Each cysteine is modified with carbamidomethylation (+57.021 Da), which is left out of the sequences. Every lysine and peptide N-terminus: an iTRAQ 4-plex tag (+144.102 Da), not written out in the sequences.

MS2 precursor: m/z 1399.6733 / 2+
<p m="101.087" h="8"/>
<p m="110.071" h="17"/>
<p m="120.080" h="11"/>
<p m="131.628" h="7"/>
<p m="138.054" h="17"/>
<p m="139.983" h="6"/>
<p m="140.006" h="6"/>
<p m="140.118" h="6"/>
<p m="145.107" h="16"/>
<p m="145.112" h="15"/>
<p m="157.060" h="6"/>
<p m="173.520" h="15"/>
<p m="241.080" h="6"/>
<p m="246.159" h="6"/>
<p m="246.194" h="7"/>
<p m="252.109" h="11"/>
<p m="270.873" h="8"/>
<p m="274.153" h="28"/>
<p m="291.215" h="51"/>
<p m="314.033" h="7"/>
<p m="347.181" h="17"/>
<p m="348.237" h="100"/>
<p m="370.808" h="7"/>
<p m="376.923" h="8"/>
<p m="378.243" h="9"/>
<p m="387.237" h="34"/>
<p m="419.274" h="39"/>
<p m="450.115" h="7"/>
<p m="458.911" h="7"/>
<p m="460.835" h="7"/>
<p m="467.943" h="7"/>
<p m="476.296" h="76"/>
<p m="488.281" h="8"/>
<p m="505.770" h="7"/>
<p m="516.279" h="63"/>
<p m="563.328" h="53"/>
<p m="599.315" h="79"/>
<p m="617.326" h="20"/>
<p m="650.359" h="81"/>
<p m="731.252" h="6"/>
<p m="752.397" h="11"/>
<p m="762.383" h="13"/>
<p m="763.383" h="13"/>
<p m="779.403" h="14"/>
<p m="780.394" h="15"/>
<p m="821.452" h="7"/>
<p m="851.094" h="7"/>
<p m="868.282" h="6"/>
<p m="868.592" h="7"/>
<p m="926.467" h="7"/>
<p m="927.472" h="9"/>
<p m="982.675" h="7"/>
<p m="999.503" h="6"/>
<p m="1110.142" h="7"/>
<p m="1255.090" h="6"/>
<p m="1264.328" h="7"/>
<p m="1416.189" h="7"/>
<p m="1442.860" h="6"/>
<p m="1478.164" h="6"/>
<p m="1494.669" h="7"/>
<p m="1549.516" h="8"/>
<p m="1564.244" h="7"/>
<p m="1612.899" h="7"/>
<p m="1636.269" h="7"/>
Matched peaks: 291.215 (y1), 348.237 (y2), 419.274 (y3), 476.296 (y4), 563.328 (y5), 650.359 (y6), 779.403 (y7), 926.467 (y8), 274.153 (b1), 387.237 (b2), 516.279 (b3), 617.326 (b4), 780.394 (b5), 599.315 (b4-H2O), 762.383 (b5-H2O), 246.159 (a1), 488.281 (a3), 752.397 (a5), 252.109 (internal HN), 110.071 (immonium H), 120.080 (immonium F), 927.472 (y8 M+1)
Hits:
- EIETYHNLLEGGQEDFESSGAGK (99%)
Modifications: only the fixed ones
Theoretical neutral mass: 2797.3286 Da
Mass error: +1.2 ppm
Bonds covered: 13 of 22
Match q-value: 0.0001
From protein: Keratin, type I cytoskeletal 9 (KRT9, P35527)
Location: 450-472
Species: Homo sapiens
Neutral mass: 2797.332 Da
Order not shown by the fragments: H6-D15

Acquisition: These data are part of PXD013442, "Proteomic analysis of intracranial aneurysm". The sample under study is from Homo sapiens. Recorded for this sample: material: brain vessel tissue; groups in itraq mix: control and three intracranial aneurysm subgroups (pooled). Peptides were generated by digestion with trypsin. The instrument in this experiment was LTQ Orbitrap; ions were fragmented by HCD.